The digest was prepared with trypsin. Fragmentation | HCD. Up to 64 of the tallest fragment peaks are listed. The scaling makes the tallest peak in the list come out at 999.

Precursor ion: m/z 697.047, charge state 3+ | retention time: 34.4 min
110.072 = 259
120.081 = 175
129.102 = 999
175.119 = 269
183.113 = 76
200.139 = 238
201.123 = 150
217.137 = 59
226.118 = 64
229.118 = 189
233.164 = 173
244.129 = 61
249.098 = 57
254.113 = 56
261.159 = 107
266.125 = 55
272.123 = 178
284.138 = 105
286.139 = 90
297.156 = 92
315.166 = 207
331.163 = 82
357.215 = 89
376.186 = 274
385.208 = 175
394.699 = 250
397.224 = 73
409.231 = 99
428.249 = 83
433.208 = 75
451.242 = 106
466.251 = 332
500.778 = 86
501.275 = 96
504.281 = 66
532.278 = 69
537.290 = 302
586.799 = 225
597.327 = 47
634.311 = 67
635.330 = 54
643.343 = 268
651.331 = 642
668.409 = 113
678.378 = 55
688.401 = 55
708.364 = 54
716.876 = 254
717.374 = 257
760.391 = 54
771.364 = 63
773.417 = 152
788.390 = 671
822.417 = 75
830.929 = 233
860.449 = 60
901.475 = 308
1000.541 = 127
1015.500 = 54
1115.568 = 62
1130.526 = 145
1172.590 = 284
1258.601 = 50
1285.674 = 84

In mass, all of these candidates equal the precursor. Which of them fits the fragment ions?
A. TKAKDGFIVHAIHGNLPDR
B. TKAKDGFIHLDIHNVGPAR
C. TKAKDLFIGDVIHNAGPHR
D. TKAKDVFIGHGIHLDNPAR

Answer: C
The matched b and y ions number 3 for A, 3 for B, 19 for C and 4 for D.

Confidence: 0.98
Assignments: 110.07 (H immonium), 120.08 (F immonium), 175.12 (y1), 200.14 (int KA), 201.12 (int DL-CO), 226.12 (int AGP), 229.12 (int DL), 233.16 (int LF-CO), 244.13 (int KD), 261.16 (int LF), 272.12 (int GDV), 286.14 (int IGD), 315.17 (int AKD), 357.22 (int KDL), 376.19 (int DLF), 385.21 (int IGDV), 394.70 (y7++), 409.23 (y3), 428.25 (int AKDL), 433.21 (int FIGD), 451.24 (y8++), 466.25 (y4), 500.78 (y9++), 501.28 (y9++ isotope), 504.28 (int KDLF), 537.29 (y5), 586.80 (y11++), 634.31 (y6-NH3), 643.34 (y12++), 651.33 (y6), 708.36 (y13-NH3++), 716.88 (y13++), 717.37 (y13++ isotope), 771.36 (y7-NH3), 773.42 (y14++), 788.39 (y7), 822.42 (y15-NH3++), 830.93 (y15++), 901.48 (y8), 1000.54 (y9), 1115.57 (y10), 1172.59 (y11), 1285.67 (y12)